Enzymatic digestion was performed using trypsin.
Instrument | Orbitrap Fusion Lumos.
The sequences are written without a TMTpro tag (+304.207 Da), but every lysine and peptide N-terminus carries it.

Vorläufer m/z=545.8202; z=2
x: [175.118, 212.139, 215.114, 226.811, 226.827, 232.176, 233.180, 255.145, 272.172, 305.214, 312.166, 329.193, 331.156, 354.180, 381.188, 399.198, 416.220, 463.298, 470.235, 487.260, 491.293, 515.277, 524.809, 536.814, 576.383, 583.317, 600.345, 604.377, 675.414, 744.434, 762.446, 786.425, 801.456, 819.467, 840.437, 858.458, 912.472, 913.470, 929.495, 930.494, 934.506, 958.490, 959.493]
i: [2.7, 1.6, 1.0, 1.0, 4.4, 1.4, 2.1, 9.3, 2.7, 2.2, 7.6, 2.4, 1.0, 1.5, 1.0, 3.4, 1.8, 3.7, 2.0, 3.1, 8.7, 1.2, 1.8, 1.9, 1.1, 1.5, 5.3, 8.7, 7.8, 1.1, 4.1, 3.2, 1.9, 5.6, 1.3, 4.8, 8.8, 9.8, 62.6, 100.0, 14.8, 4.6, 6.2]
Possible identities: {"WLASGPR": "very strong"}
Modified residues: only the fixed ones | Precursor mass error: +0.3 ppm | Cleavages seen: 6 of 6 | Residues whose order the peaks leave open: none
Assignments: 175.118 -> y1; 255.145 -> y2-NH3; 272.172 -> y2; 305.214 -> intact tag; 312.166 -> y3-NH3; 329.193 -> y3; 399.198 -> y4-NH3; 416.220 -> y4; 463.298 -> a1; 470.235 -> y5-NH3; 487.260 -> y5; 491.293 -> b1; 536.814 -> precursor-H2O++; 576.383 -> a2; 583.317 -> y6-NH3; 600.345 -> y6; 604.377 -> b2; 675.414 -> b3; 744.434 -> b4-H2O; 762.446 -> b4; 801.456 -> b5-H2O; 819.467 -> b5